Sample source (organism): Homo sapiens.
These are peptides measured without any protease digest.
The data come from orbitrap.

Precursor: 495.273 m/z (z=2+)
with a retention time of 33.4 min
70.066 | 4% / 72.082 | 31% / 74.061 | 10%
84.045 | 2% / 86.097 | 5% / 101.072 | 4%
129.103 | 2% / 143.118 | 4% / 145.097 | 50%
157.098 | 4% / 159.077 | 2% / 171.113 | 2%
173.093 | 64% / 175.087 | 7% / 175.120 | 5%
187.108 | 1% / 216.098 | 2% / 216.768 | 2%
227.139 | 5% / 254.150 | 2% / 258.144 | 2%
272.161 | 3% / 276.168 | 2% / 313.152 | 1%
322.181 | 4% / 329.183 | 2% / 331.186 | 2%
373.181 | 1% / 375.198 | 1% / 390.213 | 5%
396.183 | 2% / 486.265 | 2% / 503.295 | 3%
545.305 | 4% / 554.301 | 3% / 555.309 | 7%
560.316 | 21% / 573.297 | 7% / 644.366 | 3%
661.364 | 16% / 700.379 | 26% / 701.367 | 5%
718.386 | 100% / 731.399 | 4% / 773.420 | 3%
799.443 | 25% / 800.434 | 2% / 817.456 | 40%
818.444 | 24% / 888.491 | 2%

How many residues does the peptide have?
10 residues in total.

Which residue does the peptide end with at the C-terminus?
Arginine (R).

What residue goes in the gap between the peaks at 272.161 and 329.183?
Subtraction gives 57.022, which matches the residue mass of glycine (G) (57.021).

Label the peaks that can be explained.
- 72.082: imm. V
- 74.061: a1
- 86.097: imm. L/I
- 129.103: int VG-CO
- 143.118: int AV-CO
- 145.097: a2
- 157.098: int VG
- 159.077: int GT
- 171.113: int AV
- 173.093: b2
- 175.120: y1
- 216.098: int NT
- 254.150: b3-H2O
- 258.144: int VGT
- 272.161: b3
- 276.168: y2
- 322.181: y6-H2O(2+)
- 329.183: b4
- 331.186: y6(2+)
- 373.181: y3-NH3
- 390.213: y3
- 486.265: p-H2O(2+)
- 503.295: y4
- 560.316: y5
- 661.364: y6
- 700.379: y7-H2O
- 718.386: y7
- 799.443: y8-H2O
- 800.434: y8-NH3
- 817.456: y8
- 888.491: y9

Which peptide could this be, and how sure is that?
#1 TAVGTGLNTR, 0.99

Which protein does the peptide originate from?
Fumarate hydratase, mitochondrial (FH, P07954), residues 277 to 286.